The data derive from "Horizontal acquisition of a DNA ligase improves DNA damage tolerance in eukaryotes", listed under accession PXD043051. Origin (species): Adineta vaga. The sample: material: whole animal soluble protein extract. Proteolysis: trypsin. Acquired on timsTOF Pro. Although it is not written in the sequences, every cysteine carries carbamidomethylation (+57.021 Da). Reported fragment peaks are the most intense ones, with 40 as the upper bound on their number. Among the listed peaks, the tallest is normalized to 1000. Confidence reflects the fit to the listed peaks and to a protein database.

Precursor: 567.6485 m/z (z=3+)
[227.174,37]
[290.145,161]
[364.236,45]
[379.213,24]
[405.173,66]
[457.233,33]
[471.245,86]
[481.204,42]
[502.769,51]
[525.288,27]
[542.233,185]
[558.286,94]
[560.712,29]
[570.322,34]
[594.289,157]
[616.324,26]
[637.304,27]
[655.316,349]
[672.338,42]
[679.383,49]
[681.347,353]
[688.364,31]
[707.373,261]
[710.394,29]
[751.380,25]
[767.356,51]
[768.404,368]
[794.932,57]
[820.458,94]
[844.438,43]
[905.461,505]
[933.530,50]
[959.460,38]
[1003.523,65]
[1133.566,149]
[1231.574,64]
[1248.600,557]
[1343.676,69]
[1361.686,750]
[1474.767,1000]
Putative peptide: LIIIDEVHLLHDDR
Reliability: uncertain
Lower-ranked matches: LIILDEVHLLHDDR (uncertain)
These differ only by I and L, which have the same mass.
Fragment matches under the best match: 227.17 b2, 290.15 y2, 364.24 internal HLL, 405.17 y3, 457.23 internal IDEV, 471.25 internal IIDE, 481.20 internal DEVH, 502.77 y8^2+, 542.23 y4, 558.29 y9-H2O^2+, 637.30 y5-H2O, 655.32 y5, 672.34 y11-H2O^2+, 681.35 y11^2+, 751.38 y6-NH3, 768.40 y6, 905.46 y7, 933.53 b8, 1133.57 y9, 1231.57 y10-NH3, 1248.60 y10, 1343.68 y11-H2O, 1361.69 y11, 1474.77 y12